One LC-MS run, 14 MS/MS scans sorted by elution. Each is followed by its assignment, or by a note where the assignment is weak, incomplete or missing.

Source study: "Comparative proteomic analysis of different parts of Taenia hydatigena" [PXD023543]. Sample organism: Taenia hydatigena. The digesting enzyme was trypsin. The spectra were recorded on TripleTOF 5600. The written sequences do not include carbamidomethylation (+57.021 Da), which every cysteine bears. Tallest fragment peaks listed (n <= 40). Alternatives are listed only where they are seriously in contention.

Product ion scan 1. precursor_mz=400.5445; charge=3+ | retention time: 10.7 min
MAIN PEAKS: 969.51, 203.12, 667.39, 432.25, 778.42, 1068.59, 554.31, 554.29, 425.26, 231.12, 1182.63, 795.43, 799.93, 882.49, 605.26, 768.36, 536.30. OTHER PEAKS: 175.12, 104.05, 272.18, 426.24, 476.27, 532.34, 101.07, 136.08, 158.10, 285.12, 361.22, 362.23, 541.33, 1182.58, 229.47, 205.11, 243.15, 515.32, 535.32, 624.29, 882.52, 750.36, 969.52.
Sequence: MVSSQIELHR - 99%
Modifications: none | Order not shown by the fragments: S4-Q5, L8-H9
What each peak is:
104.05  Imm-M
175.12  y1+
203.12  a2+
231.12  b2+
425.26  y3+
536.30  y4-H2O+
554.31  y4+
667.39  y5+
778.42  y6-NH3+
882.49  y7+
969.51  y8+
1068.59  y9+

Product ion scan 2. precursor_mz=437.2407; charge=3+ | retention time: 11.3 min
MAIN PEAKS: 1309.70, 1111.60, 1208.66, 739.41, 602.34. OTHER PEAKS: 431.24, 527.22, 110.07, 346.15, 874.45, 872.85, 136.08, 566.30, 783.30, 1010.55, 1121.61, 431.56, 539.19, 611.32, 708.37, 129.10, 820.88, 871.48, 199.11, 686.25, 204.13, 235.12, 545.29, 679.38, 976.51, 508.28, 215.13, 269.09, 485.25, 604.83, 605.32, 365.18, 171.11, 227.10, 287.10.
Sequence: TPTATVHGLEVGK - 99%
Modifications: none | Order not shown by the fragments: A4-V6, G8-V11, G12-K13
What each peak is:
110.07  Imm-H
129.10  y1-H2O+
171.11  a2+
199.11  b2+
204.13  y2+
431.24  parent-H2O+++
431.56  parent-NH3+++
602.34  y6+
604.83  y12++
708.37  b7+
739.41  y7+
1010.55  y10+
1111.60  y11+
1208.66  y12+
1309.70  parent+

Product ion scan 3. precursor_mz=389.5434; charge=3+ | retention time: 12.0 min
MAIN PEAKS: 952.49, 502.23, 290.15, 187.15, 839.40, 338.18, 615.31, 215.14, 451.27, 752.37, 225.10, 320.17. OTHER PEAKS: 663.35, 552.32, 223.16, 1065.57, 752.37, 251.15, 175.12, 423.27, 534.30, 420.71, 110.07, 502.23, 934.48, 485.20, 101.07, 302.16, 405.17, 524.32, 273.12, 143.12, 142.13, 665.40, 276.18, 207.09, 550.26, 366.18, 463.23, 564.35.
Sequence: TIISHIPDDR - 99%
Modifications: none | Order not shown by the fragments: D9-R10
What each peak is:
215.14  b2+
223.16  HI-CO internal
225.10  SH internal
251.15  HI internal
273.12  y2-NH3+
290.15  y2+
320.17  ISH-H2O internal
338.18  ISH internal
405.17  y3+
451.27  IISH internal
463.23  HIPD internal
485.20  y4-NH3+
502.23  y4+
524.32  a5+
534.30  b5-H2O+
552.32  b5+
615.31  y5+
665.40  b6+
752.37  y6+
839.40  y7+
934.48  y8-H2O+
952.49  y8+
1065.57  y9+

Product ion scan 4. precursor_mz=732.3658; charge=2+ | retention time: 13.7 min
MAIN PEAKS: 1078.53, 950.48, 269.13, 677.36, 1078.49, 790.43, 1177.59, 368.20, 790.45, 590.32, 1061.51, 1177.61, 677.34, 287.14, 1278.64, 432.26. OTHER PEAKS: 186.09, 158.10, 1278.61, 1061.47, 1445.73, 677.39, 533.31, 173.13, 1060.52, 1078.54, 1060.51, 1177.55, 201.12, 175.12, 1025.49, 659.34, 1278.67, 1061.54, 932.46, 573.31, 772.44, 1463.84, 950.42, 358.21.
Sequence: NATVQCLSGTGSLR - 99%
Modifications: only the fixed ones | Order not shown by the fragments: N1-A2, G11-L13
What each peak is:
158.10  a2+
173.13  TV-CO internal
175.12  y1+
186.09  b2+
201.12  TV internal
269.13  b3-H2O+
287.14  b3+
358.21  y3-NH3+
368.20  b4-H2O+
432.26  y4+
533.31  y5+
573.31  y6-NH3+
590.32  y6+
659.34  y7-H2O+
677.36  y7+
772.44  y8-H2O+
790.45  y8+
932.46  y9-H2O+
950.48  y9+
1060.52  y10-H2O+
1061.51  y10-NH3+
1078.53  y10+
1177.59  y11+
1278.64  y12+

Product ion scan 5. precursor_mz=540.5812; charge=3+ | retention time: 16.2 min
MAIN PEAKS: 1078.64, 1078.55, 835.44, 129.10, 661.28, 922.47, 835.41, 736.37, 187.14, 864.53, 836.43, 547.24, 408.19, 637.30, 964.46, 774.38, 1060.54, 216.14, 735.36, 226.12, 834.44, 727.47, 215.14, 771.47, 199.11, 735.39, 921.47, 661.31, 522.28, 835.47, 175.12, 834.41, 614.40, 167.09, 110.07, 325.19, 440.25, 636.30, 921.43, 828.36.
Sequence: TIAEMGNELNNEER - 90%
Modifications: none | Order not shown by the fragments: T1-I2, A3-E8, N11-E13
What each peak is:
175.12  y1+
187.14  a2+
215.14  b2+
547.24  y4+
661.28  y5+
774.38  y6+
828.36  b8-H2O+

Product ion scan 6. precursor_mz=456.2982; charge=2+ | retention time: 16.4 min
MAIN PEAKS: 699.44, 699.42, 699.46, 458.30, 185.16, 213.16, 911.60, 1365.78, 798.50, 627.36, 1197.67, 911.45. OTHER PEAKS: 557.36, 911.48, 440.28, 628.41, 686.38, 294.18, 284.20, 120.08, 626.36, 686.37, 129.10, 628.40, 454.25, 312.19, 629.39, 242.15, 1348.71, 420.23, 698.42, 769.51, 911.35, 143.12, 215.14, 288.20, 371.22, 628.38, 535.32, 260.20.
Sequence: IVAAVPTIK - 99%
Modifications: none | Order not shown by the fragments: P6-T7, I8-K9
What each peak is:
185.16  a2+
213.16  b2+
215.14  TI internal
260.20  y2+
284.20  b3+
294.18  PTI-H2O internal
312.19  PTI internal
440.28  y4-H2O+
458.30  y4+
557.36  y5+
628.40  y6+
699.44  y7+
798.50  y8+

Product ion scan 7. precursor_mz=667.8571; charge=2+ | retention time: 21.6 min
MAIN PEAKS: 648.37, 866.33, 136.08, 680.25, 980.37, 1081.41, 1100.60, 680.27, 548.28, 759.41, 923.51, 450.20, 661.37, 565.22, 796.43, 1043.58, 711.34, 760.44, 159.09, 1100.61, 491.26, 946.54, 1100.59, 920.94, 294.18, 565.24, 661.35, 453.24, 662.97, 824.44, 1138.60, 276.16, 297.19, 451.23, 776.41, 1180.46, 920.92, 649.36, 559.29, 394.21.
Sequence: AYGPGLQPTGVFK - 99%
Modifications: none | Order not shown by the fragments: A1-Y2, G5-L6, P8-V11, F12-K13
What each peak is:
136.08  Imm-Y
294.18  y2+
559.29  b6+
648.37  y6+
759.41  y7-NH3+
946.54  y9+
1043.58  y10+
1100.61  y11+

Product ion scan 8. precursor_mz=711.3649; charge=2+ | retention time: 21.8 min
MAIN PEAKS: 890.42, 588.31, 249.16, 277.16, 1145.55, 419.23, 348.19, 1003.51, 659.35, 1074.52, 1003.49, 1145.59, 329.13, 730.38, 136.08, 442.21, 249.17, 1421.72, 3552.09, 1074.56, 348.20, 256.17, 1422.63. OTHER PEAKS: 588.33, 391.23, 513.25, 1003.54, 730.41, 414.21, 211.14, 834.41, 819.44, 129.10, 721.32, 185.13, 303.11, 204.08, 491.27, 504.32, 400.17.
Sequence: YIAAICAAPCALK - 99%
Modifications: only the fixed ones | Order not shown by the fragments: Y1-I2, C10-K13
What each peak is:
129.10  y1-H2O+
136.08  Imm-Y
185.13  IA internal
249.16  a2+
256.17  IAA internal
277.16  b2+
303.11  CAA internal
329.13  APC internal
348.19  b3+
391.23  a4+
419.23  b4+
491.27  y4+
588.31  y5+
659.35  y6+
730.38  y7+
834.41  b8+
890.42  y8+
1003.51  y9+
1074.56  y10+
1145.59  y11+
1421.72  parent+

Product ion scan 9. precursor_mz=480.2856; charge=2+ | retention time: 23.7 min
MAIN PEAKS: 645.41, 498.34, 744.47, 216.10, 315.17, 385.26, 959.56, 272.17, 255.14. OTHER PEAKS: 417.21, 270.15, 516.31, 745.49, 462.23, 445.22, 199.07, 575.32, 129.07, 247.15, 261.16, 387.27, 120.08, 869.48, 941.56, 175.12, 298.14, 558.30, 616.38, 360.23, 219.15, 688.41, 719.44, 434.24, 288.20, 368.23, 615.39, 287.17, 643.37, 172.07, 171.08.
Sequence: TNVFIIPR - 99%
Modifications: none | Order not shown by the fragments: T1-N2
What each peak is:
120.08  Imm-F
175.12  y1+
199.07  b2-NH3+
216.10  b2+
219.15  VF-CO internal
247.15  VF internal
255.14  y2-NH3+
261.16  FI internal
272.17  y2+
287.17  a3+
298.14  b3-NH3+
315.17  b3+
360.23  VFI internal
368.23  y3-NH3+
385.26  y3+
445.22  b4-NH3+
462.23  b4+
498.34  y4+
558.30  b5-NH3+
575.32  b5+
645.41  y5+
688.41  b6+
744.47  y6+

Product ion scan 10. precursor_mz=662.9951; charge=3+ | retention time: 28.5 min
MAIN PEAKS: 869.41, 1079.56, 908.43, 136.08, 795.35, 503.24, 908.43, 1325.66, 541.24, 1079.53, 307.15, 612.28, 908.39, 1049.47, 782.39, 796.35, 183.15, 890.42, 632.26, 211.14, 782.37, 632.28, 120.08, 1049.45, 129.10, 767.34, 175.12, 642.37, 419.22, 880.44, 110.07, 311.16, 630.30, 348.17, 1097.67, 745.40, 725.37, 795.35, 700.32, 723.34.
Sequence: HLDHEYLPISGLASFCK - 99%
Modifications: only the fixed ones | Order not shown by the fragments: H1-H4, P8-I9, S14-F15, C16-K17
What each peak is:
110.07  Imm-H
120.08  Imm-F
129.10  y1-H2O+
136.08  Imm-Y
307.15  y2+
348.17  b3-H2O+
503.24  b4+
541.24  y4+
612.28  y5+
632.28  b5+
725.37  y6+
782.39  y7+
795.35  b6+
869.41  y8+
890.42  b7-H2O+
908.43  b7+
1079.56  y10+

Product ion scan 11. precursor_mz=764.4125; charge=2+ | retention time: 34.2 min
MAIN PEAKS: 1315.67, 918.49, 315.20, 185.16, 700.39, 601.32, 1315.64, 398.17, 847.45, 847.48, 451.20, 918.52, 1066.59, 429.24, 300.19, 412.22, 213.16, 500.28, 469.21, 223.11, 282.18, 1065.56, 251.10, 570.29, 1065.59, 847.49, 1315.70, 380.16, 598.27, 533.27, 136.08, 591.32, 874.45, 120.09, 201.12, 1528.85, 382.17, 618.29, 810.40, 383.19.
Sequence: VISYFAFVTANPAK - 99%
Modifications: none | Order not shown by the fragments: V1-I2, P12-K14
What each peak is:
136.08  Imm-Y
185.16  a2+
201.12  y2-NH3+
213.16  b2+
251.10  SY internal
282.18  b3-H2O+
300.19  b3+
315.20  y3+
380.16  SYF-H2O internal
382.17  YFA internal
398.17  SYF internal
412.22  y4-NH3+
429.24  y4+
500.28  y5+
601.32  y6+
700.39  y7+
810.40  b7-H2O+
847.48  y8+
918.49  y9+
1065.56  y10+
1315.67  y12+

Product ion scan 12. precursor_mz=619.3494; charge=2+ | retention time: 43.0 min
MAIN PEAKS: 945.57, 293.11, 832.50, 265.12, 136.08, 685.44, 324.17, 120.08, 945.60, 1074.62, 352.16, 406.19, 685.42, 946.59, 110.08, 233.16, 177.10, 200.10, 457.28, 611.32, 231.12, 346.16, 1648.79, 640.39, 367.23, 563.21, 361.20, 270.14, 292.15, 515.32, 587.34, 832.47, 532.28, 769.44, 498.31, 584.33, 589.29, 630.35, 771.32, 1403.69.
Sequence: YELFGLNLLR - 90%
Modifications: none | Order not shown by the fragments: G5-R10
What each peak is:
120.08  Imm-F
136.08  Imm-Y
265.12  a2+
293.11  b2+
406.19  b3+
498.31  y4-NH3+
685.44  y6+
832.50  y7+
945.60  y8+
1074.62  y9+

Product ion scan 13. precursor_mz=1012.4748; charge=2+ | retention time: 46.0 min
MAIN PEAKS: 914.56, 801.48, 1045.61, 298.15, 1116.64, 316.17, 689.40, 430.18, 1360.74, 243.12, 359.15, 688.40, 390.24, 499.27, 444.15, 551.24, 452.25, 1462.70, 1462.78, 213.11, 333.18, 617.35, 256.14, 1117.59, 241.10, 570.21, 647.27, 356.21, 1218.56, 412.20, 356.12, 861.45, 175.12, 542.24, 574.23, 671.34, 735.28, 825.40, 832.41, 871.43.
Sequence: AMDGMGTDEAMLIEILGTR - 45%; AMDGMGTDEAMIIEILGTR - 45%
What each peak is under the best match:
175.12  y1+
316.17  AML internal
688.40  y6+
801.48  y7+
825.40  y15++
914.56  y8+
1045.61  y9+
1116.64  y10+
1360.74  y12+

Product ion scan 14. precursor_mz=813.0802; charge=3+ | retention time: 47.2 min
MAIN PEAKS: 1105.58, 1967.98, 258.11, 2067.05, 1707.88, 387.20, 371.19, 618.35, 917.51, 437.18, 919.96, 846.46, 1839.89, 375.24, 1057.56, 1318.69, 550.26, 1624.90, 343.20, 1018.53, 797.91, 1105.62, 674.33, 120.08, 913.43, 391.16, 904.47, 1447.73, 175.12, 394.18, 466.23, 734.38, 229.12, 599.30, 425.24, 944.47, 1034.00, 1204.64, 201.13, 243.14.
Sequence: AGEIVEMLFENVSTAIDKDSIR - 99%
Modifications: none | Order not shown by the fragments: A1-E3, I16-D17, K18-D19, S20-I21
What each peak is:
175.12  y1+
229.12  VE internal
258.11  b3+
343.20  a4+
371.19  b4+
375.24  y3+
391.16  FEN internal
599.30  b6+
618.35  y5+
797.91  y14++
846.46  y7+
917.51  y8+
919.96  y16++
1018.53  y9+
1105.58  y10+
1204.64  y11+
1318.69  y12+
1447.73  y13+
1707.88  y15+
1967.98  y17+
2067.05  y18+